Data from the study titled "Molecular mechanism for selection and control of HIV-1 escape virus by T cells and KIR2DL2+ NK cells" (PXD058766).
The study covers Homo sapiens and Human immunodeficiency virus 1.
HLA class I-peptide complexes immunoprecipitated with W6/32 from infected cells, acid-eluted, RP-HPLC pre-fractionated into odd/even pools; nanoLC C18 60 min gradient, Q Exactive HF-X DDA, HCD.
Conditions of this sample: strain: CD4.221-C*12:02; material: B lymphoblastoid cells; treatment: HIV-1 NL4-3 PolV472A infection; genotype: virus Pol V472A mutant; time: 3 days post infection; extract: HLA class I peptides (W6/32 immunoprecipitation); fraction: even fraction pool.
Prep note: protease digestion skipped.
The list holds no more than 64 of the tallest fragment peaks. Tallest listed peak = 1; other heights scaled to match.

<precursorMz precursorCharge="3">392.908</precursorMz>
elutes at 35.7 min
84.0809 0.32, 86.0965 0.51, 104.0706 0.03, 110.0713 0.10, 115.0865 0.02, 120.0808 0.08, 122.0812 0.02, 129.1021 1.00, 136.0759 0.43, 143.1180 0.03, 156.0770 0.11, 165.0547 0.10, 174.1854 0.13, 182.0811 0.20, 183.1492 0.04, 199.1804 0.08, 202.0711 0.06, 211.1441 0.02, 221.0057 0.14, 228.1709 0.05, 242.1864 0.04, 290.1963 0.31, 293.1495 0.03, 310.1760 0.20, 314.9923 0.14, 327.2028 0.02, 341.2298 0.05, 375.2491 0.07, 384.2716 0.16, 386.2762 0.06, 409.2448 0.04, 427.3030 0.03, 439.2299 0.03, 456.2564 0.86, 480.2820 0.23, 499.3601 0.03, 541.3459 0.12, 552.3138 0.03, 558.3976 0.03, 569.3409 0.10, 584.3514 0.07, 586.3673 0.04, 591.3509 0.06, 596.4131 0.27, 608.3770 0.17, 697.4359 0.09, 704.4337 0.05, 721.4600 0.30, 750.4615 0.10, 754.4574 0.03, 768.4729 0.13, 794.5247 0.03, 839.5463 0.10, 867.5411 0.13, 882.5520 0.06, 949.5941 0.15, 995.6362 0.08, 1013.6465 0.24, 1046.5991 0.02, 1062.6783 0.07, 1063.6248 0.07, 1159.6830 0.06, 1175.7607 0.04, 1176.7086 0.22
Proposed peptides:
1) LARDLKAVKY (high, 99%)
Chemical formula: C54H93N15O14 | Explained intensity: 56% | Bonds covered: 8 of 9 | From protein: Cell division control protein 42 homolog (CDC42, P60953) | Taxon: Homo sapiens
Assigned peaks: 182.0811 = y(1) | 310.1760 = y(2) | 409.2448 = y(3) | 480.2820 = y(4) | 608.3770 = y(5) | 721.4600 = y(6) | 1063.6248 = y(9) | 341.2298 = b(3) | 456.2564 = b(4) | 569.3409 = b(5) | 697.4359 = b(6) | 768.4729 = b(7) | 867.5411 = b(8) | 995.6362 = b(9) | 293.1495 = y(2)-NH3 | 591.3509 = y(5)-NH3 | 704.4337 = y(6)-NH3 | 1046.5991 = y(9)-NH3 | 439.2299 = b(4)-NH3 | 552.3138 = b(5)-NH3 | 750.4615 = b(7)-H2O | 541.3459 = a(5) | 839.5463 = a(8) | 1176.7086 = precursor | 228.1709 = internal-VK | 242.1864 = internal-LK | 427.3030 = internal-KAVK | 84.0809 = imm(K-NH3) | 86.0965 = imm(L/I) | 136.0759 = imm(Y)